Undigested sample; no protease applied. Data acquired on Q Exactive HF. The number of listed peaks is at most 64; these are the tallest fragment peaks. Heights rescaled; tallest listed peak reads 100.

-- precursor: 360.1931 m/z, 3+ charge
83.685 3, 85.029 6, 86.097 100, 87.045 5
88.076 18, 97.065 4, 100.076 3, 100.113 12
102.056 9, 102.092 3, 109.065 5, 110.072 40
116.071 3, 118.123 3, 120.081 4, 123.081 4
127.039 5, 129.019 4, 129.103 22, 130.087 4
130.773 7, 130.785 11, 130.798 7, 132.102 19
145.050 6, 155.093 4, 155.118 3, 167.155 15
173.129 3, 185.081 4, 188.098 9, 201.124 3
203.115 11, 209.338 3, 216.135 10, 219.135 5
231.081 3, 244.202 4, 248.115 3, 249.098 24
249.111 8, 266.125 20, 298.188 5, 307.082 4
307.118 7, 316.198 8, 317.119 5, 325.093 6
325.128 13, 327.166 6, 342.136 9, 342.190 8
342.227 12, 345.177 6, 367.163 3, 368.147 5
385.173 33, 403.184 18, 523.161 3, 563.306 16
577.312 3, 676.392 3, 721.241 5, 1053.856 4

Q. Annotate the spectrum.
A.
132.102	y1
219.135	y2
563.306	y5
676.392	y6
266.125	b2
403.184	b3
201.124	y2-H2O
248.115	b2-H2O
249.098	b2-NH3
385.173	b3-H2O
216.135	internal SK
327.166	internal SKE-H2O
345.177	internal SKE
86.097	imm. L/I
102.056	imm. E
110.072	imm. H

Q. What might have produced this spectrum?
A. HQHLSKESL
Confidence in the match: 99%

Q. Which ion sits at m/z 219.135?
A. Identity of m/z 219.135: y2 - the last 2 residues (SL), charge 1+.

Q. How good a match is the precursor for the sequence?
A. The error is +0.7 ppm relative to the theoretical m/z of 360.1928.

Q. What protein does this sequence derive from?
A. Chromodomain-helicase-DNA-binding protein 5 (CHD5, Q8TDI0), residues 1839 to 1847 (shared; other genes: 1).

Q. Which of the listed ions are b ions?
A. b2 and b3.